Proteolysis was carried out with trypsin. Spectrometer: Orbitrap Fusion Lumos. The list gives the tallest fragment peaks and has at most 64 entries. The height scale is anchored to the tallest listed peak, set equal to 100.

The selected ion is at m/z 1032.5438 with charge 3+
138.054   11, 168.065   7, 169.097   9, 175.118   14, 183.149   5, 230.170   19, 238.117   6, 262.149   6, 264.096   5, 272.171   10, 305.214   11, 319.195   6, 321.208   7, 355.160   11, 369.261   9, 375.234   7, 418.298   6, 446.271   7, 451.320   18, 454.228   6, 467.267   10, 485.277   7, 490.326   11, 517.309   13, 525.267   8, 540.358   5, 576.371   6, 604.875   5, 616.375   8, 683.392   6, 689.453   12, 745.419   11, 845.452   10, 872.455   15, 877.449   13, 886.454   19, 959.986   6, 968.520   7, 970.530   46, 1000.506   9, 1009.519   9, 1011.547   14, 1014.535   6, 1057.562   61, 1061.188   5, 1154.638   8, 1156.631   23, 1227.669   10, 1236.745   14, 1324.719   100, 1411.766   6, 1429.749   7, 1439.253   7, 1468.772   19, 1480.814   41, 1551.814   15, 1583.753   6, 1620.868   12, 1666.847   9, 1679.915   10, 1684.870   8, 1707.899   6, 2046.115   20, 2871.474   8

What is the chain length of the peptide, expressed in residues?
Number of residues: 23.

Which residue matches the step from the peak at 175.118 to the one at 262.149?
The match is serine (S): gap 87.031, residue mass 87.032.

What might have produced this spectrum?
{"[TMTpro]-K[TMTpro]LEQEEDM[Oxidation]GSPAVSPQEVAALSR": 0.99}

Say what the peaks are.
169.097 = int(PA) | 175.118 = y1 | 262.149 = y2 | 305.214 = whole tag | 355.160 = int(PQE) | 369.261 = b1^2 | 375.234 = y3 | 446.271 = y4 | 454.228 = int(PQEV) | 490.326 = b3^2 | 517.309 = y5 | 525.267 = int(PQEVA) | 616.375 = y6 | 683.392 = b6^2 | 745.419 = y7 | 877.449 = b10-H2O^2 | 886.454 = b10^2 | 970.530 = y9 | 1057.562 = y10 | 1156.631 = y11 | 1227.669 = y12 | 1236.745 = b5 | 1324.719 = y13 | 1468.772 = y15 | 1480.814 = b7 | 1551.814 = y16-CH4SO | 1620.868 = b9-CH4SO | 1666.847 = b9-H2O | 1684.870 = b9 | 1707.899 = b10-CH4SO

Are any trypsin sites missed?
1: after K1.

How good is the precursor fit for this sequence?
Computed m/z 1032.5440, giving -0.2 ppm error.